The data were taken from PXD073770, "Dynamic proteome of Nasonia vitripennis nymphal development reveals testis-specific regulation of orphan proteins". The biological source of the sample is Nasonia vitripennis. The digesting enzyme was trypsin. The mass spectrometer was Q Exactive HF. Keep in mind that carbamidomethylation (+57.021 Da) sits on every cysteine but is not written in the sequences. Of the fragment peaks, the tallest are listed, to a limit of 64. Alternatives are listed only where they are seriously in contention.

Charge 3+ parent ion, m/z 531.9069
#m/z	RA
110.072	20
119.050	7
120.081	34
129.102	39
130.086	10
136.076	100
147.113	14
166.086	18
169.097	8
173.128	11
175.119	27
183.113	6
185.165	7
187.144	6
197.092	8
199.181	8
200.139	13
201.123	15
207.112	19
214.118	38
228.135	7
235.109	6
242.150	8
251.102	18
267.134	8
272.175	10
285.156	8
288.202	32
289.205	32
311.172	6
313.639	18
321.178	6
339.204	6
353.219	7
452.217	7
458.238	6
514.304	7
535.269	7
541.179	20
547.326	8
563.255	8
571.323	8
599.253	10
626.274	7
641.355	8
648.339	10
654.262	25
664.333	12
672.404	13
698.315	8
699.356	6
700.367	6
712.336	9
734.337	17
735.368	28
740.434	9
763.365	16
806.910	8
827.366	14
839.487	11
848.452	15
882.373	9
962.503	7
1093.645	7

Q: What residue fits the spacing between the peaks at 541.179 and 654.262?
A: Spacing 113.083 -> leucine or isoleucine (L/I), residue mass 113.084.

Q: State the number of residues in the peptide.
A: Residue count: 14.

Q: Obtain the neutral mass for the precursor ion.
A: The neutral mass is 1592.699 Da, from (m/z − 1.00728) × 3.

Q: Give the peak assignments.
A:
ion	m/z
imm. H	110.07
y1-18	129.10
y1-17	130.09
y1	147.11
y4	452.22
b5	541.18
y5	599.25
a6	626.27
y6-64	648.34
b6	654.26
y6	712.34
y7-64	763.37
y7	827.37
b8	882.37

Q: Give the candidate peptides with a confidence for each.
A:
1. DAHGCLLDLM(ox)M(ox)TGK (0.99)

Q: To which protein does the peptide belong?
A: Eukaryotic translation initiation factor 3 subunit C (A0A7M7QF20), residues 592 to 605.

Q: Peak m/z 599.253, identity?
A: For m/z 599.253, the assignment is y5: the last 5 residues (MMTGK), charge 1+.

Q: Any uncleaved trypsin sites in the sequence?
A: Zero.